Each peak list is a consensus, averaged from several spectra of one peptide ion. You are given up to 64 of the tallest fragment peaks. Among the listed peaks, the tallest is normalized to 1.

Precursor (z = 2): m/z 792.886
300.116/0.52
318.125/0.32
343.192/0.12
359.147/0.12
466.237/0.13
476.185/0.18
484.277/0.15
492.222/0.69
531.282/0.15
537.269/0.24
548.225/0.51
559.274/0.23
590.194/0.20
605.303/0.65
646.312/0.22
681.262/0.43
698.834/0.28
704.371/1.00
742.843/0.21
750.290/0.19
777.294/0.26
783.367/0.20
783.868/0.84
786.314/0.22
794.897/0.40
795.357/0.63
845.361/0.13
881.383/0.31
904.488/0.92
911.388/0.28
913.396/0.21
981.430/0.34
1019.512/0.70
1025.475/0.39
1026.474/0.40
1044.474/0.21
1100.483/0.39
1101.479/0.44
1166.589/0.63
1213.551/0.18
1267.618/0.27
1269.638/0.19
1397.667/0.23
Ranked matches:
1. TSETFDSIVLDETK (confidence 99%)
Explained intensity: 54%
Cleavages seen: 8 of 13
Stretches of unproven order: T1-S2, S7-I8, D11-K14
Assigned peaks: b3-H2O (300.12); b3 (318.13); y4 (492.22); b5-H2O (548.23); y5 (605.30); b6 (681.26); y12²⁺ (698.83); y6 (704.37); b7-H2O (750.29); prec-H2O²⁺ (783.87); b8 (881.38); y8 (904.49); y9 (1019.51); y10 (1166.59); y11 (1267.62)

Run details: Species: Zea mays. Fragmentation: CID.